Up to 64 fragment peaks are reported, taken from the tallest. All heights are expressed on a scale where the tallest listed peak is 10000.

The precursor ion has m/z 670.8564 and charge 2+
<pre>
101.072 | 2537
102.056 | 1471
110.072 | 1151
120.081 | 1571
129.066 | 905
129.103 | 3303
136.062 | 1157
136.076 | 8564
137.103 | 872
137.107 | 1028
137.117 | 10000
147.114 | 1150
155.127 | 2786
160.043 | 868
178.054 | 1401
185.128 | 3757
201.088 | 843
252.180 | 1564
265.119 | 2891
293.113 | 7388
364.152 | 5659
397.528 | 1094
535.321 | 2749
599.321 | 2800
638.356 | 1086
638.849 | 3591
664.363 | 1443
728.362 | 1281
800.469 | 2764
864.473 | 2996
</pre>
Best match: YEALK(+8.01)EPM(+15.99)VAR(+10.01)
Confidence: near certain
Calculated mass: 1339.6925 Da
Precursor error: +4.3 ppm
Bonds covered: 6 of 10
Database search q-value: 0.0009
Neutral mass: 1339.698 Da
Order not shown by the fragments: Y1-E2, P7-A10
Assigned peaks: 185.128 -> y1 | 599.321 -> y5 | 728.362 -> y6 | 864.473 -> y7 | 293.113 -> b2 | 364.152 -> b3 | 535.321 -> y5-CH4SO | 664.363 -> y6-CH4SO | 265.119 -> a2 | 201.088 -> EA internal | 102.056 -> imm. E | 136.076 -> imm. Y

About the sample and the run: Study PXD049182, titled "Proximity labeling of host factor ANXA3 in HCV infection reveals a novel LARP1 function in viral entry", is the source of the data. Proteins were digested with trypsin. Instrument = Q Exactive; fragmentation = HCD.